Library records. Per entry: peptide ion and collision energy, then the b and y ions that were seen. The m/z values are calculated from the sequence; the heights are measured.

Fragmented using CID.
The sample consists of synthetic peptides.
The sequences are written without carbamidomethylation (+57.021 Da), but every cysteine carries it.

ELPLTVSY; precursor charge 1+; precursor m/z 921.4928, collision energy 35
453.271	3	b4
469.229	4	y4
554.318	8	b5
653.387	50	b6
679.366	100	y6
740.419	25	b7

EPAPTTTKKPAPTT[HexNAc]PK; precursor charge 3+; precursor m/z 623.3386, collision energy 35
227.103	2	b2
244.166	10	y2
298.140	3	b3
373.700	18	y5^2
395.193	1	b4
413.719	14	b8^2
457.745	100	y7^2
477.766	16	b9^2
521.793	38	y8^2
526.293	8	b10^2
548.293	60	y3
561.811	14	b11^2
585.840	48	y9^2
597.288	11	b6
610.338	2	b12^2
636.364	7	y10^2
649.340	2	y4
686.888	22	y11^2
737.412	10	y12^2
746.393	66	y5
785.938	56	y13^2
812.925	3	b14^2
817.430	11	y6
821.457	27	y14^2
826.430	43	b8
861.451	20	b15^2
869.983	1	y15^2
914.483	74	y7
954.525	3	b9
1042.578	8	y8

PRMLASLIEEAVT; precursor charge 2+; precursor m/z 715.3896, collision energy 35
254.161	2	b2
385.202	2	b3
419.214	1	y4
441.765	1	b8^2
498.286	4	b4
506.286	4	b9^2
548.256	3	y5
569.323	9	b5
570.808	21	b10^2
606.326	99	b11^2
656.355	100	b6
661.340	2	y6
769.439	7	b7
774.424	2	y7
882.523	19	b8
1011.566	8	b9
1140.608	7	b10
1211.645	16	b11
1310.714	1	b12

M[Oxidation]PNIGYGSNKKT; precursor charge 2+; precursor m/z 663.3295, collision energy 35
245.095	11	b2
248.160	11	y2
359.138	9	b3
472.222	31	b4
490.298	6	y4
529.244	9	b5
541.285	46	y10^2
577.330	9	y5
589.812	11	y11^2
603.800	100	b11^2
634.352	17	y6
692.307	9	b6
749.329	3	b7
797.415	11	y7
836.361	9	b8
854.437	69	y8
950.404	6	b9
967.521	17	y9
1078.499	17	b10
1081.564	9	y10
1178.616	3	y11

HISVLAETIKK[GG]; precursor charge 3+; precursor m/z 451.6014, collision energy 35
251.150	7	b2
251.671	2	y3^2
261.156	10	y1
275.671	5	b5^2
302.195	19	y4^2
311.190	17	b6^2
338.182	5	b3
366.716	10	y5^2
375.711	17	b7^2
389.251	24	y2
402.235	14	y6^2
426.235	100	b8^2
437.251	29	b4
482.777	2	b9^2
502.335	33	y3
508.311	2	y8^2
546.824	7	b10^2
550.335	59	b5
551.827	23	y9^2
603.382	51	y4
608.369	2	y10^2
621.372	46	b6
732.425	16	y5
750.414	16	b7
803.462	5	y6
851.462	3	b8
964.546	2	b9

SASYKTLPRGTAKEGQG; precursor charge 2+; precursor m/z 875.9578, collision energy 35
390.162	5	y4
409.172	2	b4
518.257	9	y5
537.267	5	b5
617.333	3	b12^2
638.314	7	b6
671.875	10	y13^2
681.380	19	b13^2
745.902	16	b14^2
747.363	16	y8
751.398	19	b7
753.407	14	y14^2
774.412	28	b15^2
796.923	18	y15^2
832.442	10	y16^2
838.442	73	b16^2
848.451	24	b8
1000.517	100	y10
1113.601	23	y11
1162.621	6	b11
1214.649	63	y12
1233.659	19	b12
1342.744	6	y13
1361.754	17	b13
1505.807	3	y14

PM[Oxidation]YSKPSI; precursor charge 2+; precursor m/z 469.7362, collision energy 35
219.134	5	y2
245.095	45	b2
316.187	36	y3
360.673	12	b6^2
404.189	19	b7^2
408.159	16	b3
421.210	10	y7^2
444.282	8	y4
495.191	10	b4
531.314	17	y5
623.286	20	b5
694.377	100	y6
720.339	3	b6
807.371	3	b7
841.412	18	y7

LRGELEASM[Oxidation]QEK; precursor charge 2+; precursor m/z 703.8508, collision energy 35
270.192	29	b2
404.214	14	y3
456.257	43	b4
551.249	14	y4
566.277	14	b10^2
569.341	43	b5
630.798	14	b11^2
638.281	71	y5
647.309	100	y11^2
698.383	71	b6
709.319	14	y6
769.420	71	b7
838.361	29	y7
856.452	43	b8
951.445	29	y8
1003.488	71	b9
1131.546	43	b10
1137.509	57	y10
1260.589	71	b11